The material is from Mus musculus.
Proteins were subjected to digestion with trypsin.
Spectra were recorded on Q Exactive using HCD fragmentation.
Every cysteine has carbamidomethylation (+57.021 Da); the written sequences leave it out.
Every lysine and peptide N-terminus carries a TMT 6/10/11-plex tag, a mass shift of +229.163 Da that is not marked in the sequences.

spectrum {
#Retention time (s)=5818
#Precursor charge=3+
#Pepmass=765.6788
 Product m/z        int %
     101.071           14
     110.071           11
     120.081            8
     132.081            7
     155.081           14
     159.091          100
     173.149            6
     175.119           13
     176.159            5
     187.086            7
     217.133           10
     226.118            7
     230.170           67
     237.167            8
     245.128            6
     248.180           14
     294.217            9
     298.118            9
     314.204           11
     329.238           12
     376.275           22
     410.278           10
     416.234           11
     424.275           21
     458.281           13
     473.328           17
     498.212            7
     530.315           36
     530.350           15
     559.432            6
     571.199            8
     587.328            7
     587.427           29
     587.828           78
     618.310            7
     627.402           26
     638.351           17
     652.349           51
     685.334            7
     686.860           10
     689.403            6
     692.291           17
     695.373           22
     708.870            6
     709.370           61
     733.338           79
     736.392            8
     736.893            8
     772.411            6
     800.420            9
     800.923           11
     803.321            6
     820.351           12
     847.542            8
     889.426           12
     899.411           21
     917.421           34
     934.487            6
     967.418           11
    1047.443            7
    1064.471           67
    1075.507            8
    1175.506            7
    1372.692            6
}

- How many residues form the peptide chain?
  The peptide has 16 residues.

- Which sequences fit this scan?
  VECDPSWQPFQGHCYR
Reliability: secure

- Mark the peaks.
  imm. Q (101.07) | imm. H (110.07) | imm. F (120.08) | imm. W (159.09) | y1+ (175.12) | cleaved tag (230.17) | b1+ (329.24) | b2+ (458.28) | y3+ (498.21) | b3+ (618.31) | y5+ (692.29) | b4+ (733.34) | y6-NH3+ (803.32) | y6+ (820.35) | a6+ (889.43) | b13++ (899.41) | b6+ (917.42) | y7+ (967.42) | y8-NH3+ (1047.44) | y8+ (1064.47) | y9-NH3+ (1175.51)

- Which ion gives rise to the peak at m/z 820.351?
  Ion: y6+. m/z: 820.351. Corresponds to the last 6 residues (QGHCYR), charge 1+.

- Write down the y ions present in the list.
  y1, y3, y5, y6, y7 and y8.